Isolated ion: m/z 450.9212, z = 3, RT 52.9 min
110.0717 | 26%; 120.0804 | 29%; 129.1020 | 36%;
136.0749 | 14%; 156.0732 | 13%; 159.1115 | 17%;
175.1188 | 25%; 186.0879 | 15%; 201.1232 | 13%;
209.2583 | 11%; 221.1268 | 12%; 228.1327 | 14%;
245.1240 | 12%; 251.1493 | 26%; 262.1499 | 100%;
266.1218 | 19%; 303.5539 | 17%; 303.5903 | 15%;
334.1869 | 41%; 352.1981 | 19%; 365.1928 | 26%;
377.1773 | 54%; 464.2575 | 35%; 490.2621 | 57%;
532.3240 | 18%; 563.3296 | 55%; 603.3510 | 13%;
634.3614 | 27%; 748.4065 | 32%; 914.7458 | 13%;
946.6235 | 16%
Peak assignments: 175.1188 is y1, 262.1499 is y2, 377.1773 is y3, 490.2621 is y4, 603.3510 is y5, 266.1218 is b2, 365.1928 is b3, 464.2575 is b4, 563.3296 is b5, 634.3614 is b6, 748.4065 is b7, 245.1240 is y2-NH3, 186.0879 is int. AN, 228.1327 is int. QV, 110.0717 is H immonium
Proposed peptides:
1) HQVVVANILDSR (confidence 0.99)
Modified residues: none
Precursor error: +0.2 ppm
Bonds covered: 10 of 11
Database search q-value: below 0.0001
Measured neutral mass: 1349.742 Da
Order not fixed by the main ion series: H1-Q2

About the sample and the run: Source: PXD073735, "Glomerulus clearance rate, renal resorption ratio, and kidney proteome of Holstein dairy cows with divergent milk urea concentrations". The biological material was derived from Bos taurus. Sample details: strain: German Holstein; material: kidney cortex and medulla; medium: total mixed ration, 15% crude protein. Digestion protease: trypsin. Measurements were performed with Q Exactive HF as the instrument.